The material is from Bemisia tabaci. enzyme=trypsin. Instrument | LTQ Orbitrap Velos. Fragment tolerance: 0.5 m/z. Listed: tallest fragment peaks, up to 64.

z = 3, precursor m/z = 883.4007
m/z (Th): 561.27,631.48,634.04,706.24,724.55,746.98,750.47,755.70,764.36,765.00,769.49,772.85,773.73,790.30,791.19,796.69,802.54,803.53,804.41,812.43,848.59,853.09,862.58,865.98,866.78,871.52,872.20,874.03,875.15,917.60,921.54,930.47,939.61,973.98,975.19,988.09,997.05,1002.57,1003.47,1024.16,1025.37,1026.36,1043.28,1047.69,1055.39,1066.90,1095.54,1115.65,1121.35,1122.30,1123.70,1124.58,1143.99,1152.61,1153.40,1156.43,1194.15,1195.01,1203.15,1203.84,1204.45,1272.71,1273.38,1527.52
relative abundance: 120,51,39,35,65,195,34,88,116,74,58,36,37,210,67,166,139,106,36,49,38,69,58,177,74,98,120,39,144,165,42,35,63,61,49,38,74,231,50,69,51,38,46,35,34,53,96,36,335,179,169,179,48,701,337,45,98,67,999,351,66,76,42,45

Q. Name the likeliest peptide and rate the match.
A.
1. NETGGGEGIEVIKNEPFSPGC(mmts)NEPK (confidence 99%)

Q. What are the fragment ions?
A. 561.27 y10(2+), 746.98 y13(2+), 764.36 b15(2+), 790.30 y7, 791.19 y7 isotope, 802.54 y23(3+), 853.09 y15(2+), 917.60 y16(2+), 973.98 y17(2+), 1002.57 y18(2+), 1095.54 y20(2+), 1121.35 y10, 1122.30 y10 isotope, 1152.61 y22(2+), 1156.43 b12, 1194.15 b23-18(2+) or y23-18(2+), 1203.15 y23(2+) or b23(2+)

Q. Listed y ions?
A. y7, y10, y13, y15, y16, y17, y18, y20, y22 and y23.

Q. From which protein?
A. Phosphatidylinositol transfer protein N-terminal domain-containing protein (BEMITA_LOCUS6928, A0A9P0C8K7), residues 36 to 60.

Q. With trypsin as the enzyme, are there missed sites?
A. Cleavage was missed after K13, for a total of 1.

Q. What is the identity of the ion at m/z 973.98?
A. m/z 973.98 is assigned as y17(2+), that is, the last 17 residues (IEVIKNEPFSPGCNEPK), charge 2+.